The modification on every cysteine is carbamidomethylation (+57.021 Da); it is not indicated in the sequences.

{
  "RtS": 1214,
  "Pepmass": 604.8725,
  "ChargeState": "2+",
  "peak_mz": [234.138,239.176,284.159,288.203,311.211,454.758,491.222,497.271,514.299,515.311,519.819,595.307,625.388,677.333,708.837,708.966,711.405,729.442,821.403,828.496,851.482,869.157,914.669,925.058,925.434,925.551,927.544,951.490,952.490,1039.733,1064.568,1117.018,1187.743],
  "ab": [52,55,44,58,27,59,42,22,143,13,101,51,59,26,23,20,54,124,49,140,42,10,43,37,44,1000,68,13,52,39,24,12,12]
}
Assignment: not identified

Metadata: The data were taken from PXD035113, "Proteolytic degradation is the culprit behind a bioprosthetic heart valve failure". This one is from Homo sapiens. Digestion was done with trypsin. For these measurements the instrument was maXis.